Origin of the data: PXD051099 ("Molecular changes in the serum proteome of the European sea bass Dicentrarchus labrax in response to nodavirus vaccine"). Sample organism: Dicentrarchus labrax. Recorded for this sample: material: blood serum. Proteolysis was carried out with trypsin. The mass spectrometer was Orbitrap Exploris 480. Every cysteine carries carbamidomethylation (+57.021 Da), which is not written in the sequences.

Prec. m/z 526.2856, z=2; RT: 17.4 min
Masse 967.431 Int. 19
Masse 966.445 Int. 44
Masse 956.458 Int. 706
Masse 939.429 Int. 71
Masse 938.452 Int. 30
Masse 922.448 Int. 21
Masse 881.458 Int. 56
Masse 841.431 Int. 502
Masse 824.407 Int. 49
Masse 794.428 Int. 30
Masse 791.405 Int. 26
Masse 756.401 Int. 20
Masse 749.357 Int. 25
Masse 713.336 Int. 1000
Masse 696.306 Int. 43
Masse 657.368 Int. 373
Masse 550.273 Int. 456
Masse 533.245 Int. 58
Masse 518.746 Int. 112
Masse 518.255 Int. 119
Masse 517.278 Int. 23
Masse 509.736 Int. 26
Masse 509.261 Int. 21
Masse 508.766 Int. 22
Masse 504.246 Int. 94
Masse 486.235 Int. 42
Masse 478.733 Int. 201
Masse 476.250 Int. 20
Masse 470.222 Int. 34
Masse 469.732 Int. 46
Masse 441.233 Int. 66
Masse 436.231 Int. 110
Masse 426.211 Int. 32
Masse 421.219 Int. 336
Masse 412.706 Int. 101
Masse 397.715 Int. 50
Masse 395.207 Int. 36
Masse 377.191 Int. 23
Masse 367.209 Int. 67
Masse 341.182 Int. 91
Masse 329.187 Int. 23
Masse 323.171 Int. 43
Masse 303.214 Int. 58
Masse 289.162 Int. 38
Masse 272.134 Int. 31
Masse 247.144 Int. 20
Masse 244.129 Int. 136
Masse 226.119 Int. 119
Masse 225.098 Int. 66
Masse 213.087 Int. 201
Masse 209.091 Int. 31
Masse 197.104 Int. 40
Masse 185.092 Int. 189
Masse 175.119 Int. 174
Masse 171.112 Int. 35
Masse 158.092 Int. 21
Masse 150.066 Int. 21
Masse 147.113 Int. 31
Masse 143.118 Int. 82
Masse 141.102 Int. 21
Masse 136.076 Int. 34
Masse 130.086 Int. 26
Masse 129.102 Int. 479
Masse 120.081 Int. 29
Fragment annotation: 143.118 = a2+, 158.092 = y1-NH3+, 171.112 = b2+, 175.119 = y1+, 303.214 = y2+, 329.187 = y5++, 367.209 = a4+, 377.191 = b4-H2O+, 395.207 = b4+, 397.715 = y6++, 441.233 = y7++, 517.278 = precursor-H2O++, 657.368 = y5+, 749.357 = b7+, 794.428 = y6+, 881.458 = y7+
Top hit: GISHPQEKR - firm, 98%
Mods: none | Precursor mass error: -0.4 ppm | Matched intensity: 16% | Bonds covered: 5 of 8 | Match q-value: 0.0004 | Neutral mass: 1050.557 Da | Residues the ladder does not order: G1-I2, P5-E7